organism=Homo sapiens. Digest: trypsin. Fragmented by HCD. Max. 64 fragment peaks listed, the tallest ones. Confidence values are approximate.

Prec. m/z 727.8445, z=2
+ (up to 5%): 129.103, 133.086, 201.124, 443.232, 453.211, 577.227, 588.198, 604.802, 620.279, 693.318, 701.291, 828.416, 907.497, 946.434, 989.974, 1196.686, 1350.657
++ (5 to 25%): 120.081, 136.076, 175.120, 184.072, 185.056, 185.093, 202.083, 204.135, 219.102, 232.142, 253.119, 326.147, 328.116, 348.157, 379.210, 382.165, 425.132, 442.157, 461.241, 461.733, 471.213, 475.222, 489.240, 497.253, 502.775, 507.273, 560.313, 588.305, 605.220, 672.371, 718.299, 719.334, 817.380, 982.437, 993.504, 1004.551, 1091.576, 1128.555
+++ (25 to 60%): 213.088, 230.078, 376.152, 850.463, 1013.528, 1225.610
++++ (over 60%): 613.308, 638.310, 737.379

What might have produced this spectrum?
NDPDYIVMQFGR
Certainty: 0.99

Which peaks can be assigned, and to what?
120.081 is Imm-F; 136.076 is Imm-Y; 175.120 is y1+; 185.093 is int DP-CO; 202.083 is a2+; 213.088 is int DP; 230.078 is b2+; 232.142 is y2+; 328.116 is int DPD; 376.152 is int PDY; 379.210 is y3+; 425.132 is b4-NH3+; 442.157 is b4+; 489.240 is int PDYI; 507.273 is y4+; 577.227 is a5+; 588.198 is b5-NH3+; 588.305 is int PDYIV; 605.220 is b5+; 613.308 is y10++; 638.310 is y5+; 719.334 is parent-NH3++; 737.379 is y6+; 817.380 is b7+; 850.463 is y7+; 1013.528 is y8+; 1128.555 is y9+; 1225.610 is y10+

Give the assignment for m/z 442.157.
The ion observed at m/z 442.157 is b4+. It represents the first 4 residues (NDPD), charge 1+.

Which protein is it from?
Tubby-related protein 3 (TULP3, O75386), residues 397 to 408; it is shared, with other genes numbering 1.

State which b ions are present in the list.
b2, b4, b5 and b7.